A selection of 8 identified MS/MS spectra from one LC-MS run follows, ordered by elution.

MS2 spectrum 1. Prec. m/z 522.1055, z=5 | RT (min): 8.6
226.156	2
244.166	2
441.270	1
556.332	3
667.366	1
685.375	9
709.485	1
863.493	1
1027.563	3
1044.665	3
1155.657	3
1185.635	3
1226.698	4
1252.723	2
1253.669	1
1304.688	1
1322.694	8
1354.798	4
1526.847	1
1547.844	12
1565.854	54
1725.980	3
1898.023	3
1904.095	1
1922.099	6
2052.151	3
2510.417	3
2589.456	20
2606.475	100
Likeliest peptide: PKRKAKGDAKGDKAKVKDEPQRR
Reliability: fairly confident, 90%
Next best: n/a
Molecular formula: C110H196N40O33
Neutral mass: 2605.491 Da
Ions assigned: 226.156 [b2]; 441.270 [b8(2+)]; 556.332 [y4]; 667.366 [y5-H2O]; 685.375 [y5]; 709.485 [b6]; 863.493 [y15(2+)]; 1027.563 [y8]; 1155.657 [y9]; 1226.698 [y10]; 1252.723 [b12]; 1354.798 [y11]; 1526.847 [y13]; 1725.980 [y15]; 1898.023 [y17]; 1904.095 [b18-H2O]

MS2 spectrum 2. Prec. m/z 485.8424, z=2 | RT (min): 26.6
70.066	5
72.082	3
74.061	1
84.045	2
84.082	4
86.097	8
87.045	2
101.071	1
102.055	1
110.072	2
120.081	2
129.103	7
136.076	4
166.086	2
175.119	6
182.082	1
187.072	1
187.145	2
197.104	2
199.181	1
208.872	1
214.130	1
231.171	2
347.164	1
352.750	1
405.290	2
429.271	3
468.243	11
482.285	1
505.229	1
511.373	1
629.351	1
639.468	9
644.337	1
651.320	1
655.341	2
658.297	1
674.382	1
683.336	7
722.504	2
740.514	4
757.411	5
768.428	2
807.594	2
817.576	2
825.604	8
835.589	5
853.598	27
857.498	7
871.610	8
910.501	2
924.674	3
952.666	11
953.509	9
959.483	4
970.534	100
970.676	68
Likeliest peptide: LLRKKTLV
Reliability: fairly confident, 95%
Next best: n/a
Molecular formula: C45H87N13O10
Neutral mass: 969.670 Da
Ions assigned: 72.082 [Imm-V]; 74.061 [Imm-T]; 84.082 [Imm-K-NH3]; 86.097 [Imm-L/I]; 199.181 [a2]; 231.171 [y2]; 511.373 [b4]; 639.468 [b5]; 722.504 [b6-H2O]; 740.514 [b6]; 825.604 [a7]; 835.589 [b7-H2O]; 853.598 [b7]; 970.676 [precursor]

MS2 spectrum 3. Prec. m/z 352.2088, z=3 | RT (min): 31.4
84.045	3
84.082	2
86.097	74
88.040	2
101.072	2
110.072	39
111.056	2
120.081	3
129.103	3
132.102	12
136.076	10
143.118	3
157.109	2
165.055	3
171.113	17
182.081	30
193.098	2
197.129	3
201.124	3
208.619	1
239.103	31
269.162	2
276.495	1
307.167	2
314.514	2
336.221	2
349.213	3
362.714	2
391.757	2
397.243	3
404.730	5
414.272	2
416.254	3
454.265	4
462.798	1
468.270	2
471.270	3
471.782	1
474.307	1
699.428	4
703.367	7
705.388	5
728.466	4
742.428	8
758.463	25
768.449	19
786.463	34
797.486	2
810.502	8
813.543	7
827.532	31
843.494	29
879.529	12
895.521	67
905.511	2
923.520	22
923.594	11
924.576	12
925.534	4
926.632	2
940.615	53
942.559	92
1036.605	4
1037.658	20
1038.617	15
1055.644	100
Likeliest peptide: RRTALTSHL
Reliability: confident, 98%
Next best: n/a
Molecular formula: C44H79N17O13
Neutral mass: 1053.605 Da
Ions assigned: 86.097 [Imm-L/I]; 110.072 [Imm-H]; 132.102 [y1]; 157.109 [b2(2+)]; 269.162 [y2]; 468.270 [b4-NH3]; 699.428 [b6]; 758.463 [a7]; 768.449 [b7-H2O]; 786.463 [b7]; 895.521 [a8]; 905.511 [b8-H2O]; 923.520 [b8]

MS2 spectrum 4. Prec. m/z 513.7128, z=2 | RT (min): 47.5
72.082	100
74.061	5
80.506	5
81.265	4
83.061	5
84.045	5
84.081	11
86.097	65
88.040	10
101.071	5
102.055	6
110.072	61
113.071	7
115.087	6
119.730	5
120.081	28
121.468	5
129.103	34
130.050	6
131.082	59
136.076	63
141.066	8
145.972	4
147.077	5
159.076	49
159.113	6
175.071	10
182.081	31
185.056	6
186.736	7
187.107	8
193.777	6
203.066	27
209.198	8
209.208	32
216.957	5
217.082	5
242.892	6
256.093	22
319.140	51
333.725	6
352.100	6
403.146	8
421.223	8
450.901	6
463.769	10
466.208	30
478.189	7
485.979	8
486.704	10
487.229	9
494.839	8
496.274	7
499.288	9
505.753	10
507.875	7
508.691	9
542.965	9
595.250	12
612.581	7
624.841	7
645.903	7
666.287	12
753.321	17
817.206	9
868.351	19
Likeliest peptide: ASDSAEFHY
Reliability: confident, 99%
Next best: n/a
Molecular formula: C45H59N11O17
Neutral mass: 1025.411 Da
Ions assigned: 84.045 [Imm-E-H2O]; 88.040 [Imm-D]; 102.055 [Imm-E]; 110.072 [Imm-H]; 120.081 [Imm-F]; 131.082 [a2]; 136.076 [Imm-Y]; 141.066 [b2-H2O]; 159.076 [b2]; 175.071 [internal-SD-CO]; 182.081 [y1]; 185.056 [internal-SD-H2O]; 203.066 [internal-SD]; 256.093 [b3-H2O]; 319.140 [y2]; 403.146 [internal-DSAE]; 466.208 [y3]; 478.189 [y8(2+)]; 595.250 [y4]; 666.287 [y5]; 753.321 [y6]; 868.351 [y7]

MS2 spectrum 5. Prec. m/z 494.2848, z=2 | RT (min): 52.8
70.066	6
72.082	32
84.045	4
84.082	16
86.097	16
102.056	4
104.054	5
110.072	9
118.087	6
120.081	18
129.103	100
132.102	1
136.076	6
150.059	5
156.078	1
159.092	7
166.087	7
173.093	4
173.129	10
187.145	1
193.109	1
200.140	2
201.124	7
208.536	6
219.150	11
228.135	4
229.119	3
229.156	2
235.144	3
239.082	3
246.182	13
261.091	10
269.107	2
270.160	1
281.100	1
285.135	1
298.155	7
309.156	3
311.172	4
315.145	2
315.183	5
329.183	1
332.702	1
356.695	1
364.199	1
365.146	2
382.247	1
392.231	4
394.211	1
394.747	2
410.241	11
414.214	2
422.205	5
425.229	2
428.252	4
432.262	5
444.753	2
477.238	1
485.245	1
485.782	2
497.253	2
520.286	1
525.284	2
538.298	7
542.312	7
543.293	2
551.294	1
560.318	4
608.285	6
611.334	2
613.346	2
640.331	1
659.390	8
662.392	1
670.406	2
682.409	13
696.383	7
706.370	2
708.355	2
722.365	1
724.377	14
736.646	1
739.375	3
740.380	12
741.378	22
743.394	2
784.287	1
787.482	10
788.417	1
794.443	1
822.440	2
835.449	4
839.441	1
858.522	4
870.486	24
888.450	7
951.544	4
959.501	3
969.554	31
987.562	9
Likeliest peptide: EAKVQWKV
Reliability: confident, 99%
Next best: n/a
Molecular formula: C46H74N12O12
Neutral mass: 986.555 Da
Ions assigned: 72.082 [Imm-V]; 84.045 [Imm-E-H2O]; 84.082 [Imm-K-NH3]; 102.056 [a1]; 118.087 [y1]; 159.092 [Imm-W]; 173.093 [a2]; 229.156 [y2-NH3]; 246.182 [y2]; 311.172 [b3-H2O]; 329.183 [b3]; 410.241 [b4-H2O]; 414.214 [internal-VQW]; 428.252 [b4]; 432.262 [y3]; 538.298 [b5-H2O]; 542.312 [y4-H2O]; 543.293 [y4-NH3]; 560.318 [y4]; 659.390 [y5]; 724.377 [b6-H2O]; 787.482 [y6]; 858.522 [y7]; 870.486 [b7]; 987.562 [precursor]

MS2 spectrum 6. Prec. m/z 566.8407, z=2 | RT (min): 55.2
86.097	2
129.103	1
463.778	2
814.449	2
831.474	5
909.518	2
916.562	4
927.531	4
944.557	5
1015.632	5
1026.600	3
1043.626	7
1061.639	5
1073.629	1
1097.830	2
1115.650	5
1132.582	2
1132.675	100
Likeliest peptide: RRFWGKIVA
Reliability: fairly confident, 90%
Next best: n/a
Molecular formula: C54H85N17O10
Neutral mass: 1131.667 Da
Ions assigned: 86.097 [Imm-L/I]; 463.778 [b7-H2O(2+)]; 814.449 [b6-NH3]; 831.474 [b6]; 916.562 [a7]; 927.531 [b7-NH3]; 944.557 [b7]; 1015.632 [a8]; 1026.600 [b8-NH3]; 1043.626 [b8]; 1132.675 [precursor]

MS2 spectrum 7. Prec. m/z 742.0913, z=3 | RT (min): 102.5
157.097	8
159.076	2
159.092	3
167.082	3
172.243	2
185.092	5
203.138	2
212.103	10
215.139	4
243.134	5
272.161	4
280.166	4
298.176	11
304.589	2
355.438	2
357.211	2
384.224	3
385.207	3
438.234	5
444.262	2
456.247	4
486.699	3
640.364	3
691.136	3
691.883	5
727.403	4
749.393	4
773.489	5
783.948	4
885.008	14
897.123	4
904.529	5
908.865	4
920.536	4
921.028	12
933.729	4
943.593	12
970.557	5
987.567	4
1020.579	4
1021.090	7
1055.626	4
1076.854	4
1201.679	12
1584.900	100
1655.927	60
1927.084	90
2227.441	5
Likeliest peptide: SPISALAPTGKEEGLSTRLLAL
Reliability: fairly confident, 90%
Next best: n/a
Molecular formula: C98H170N26O32
Neutral mass: 2223.252 Da
Ions assigned: 157.097 [a2]; 159.076 [internal-SA]; 167.082 [b2-H2O]; 185.092 [b2]; 203.138 [y2]; 272.161 [internal-ISA]; 280.166 [b3-H2O]; 298.176 [b3]; 357.211 [a4]; 384.224 [internal-PTGK]; 385.207 [b4]; 438.234 [b5-H2O]; 456.247 [b5]; 640.364 [b7]; 773.489 [y7]; 783.948 [y15-H2O(2+)]; 885.008 [y17(2+)]; 920.536 [y18(2+)]; 943.593 [y9]; 1020.579 [y20(2+)]; 1055.626 [y10-NH3]; 1201.679 [y11]; 1584.900 [y15]; 1655.927 [y16]; 1927.084 [y19]

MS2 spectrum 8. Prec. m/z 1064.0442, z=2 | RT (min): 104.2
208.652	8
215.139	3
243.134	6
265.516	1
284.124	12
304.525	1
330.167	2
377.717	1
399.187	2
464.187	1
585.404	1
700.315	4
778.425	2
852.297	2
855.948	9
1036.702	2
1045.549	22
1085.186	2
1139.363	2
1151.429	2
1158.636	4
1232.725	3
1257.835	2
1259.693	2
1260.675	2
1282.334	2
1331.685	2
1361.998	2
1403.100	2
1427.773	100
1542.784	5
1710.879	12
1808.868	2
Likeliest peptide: LESSPADPATLSEDEARLLL
Reliability: fairly confident, 90%
Next best: n/a
Molecular formula: C91H151N23O35
Neutral mass: 2126.074 Da
Ions assigned: 215.139 [a2]; 243.134 [b2]; 284.124 [internal-PAD]; 330.167 [b3]; 399.187 [b4-H2O]; 585.404 [y5]; 700.315 [b7]; 855.948 [y16(2+)]; 1045.549 [y9]; 1158.636 [y10]; 1259.693 [y11]; 1427.773 [y13]; 1542.784 [y14]; 1710.879 [y16]

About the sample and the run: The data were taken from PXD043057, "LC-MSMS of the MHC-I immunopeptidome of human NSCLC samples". Derived from Homo sapiens. Recorded for this sample: material: lung tumor tissue; clinical group: non-small cell lung carcinoma; extract: MHC class I immunoprecipitation (W6/32), eluted peptides. Prep note: protease digestion skipped. MS instrument: orbitrap.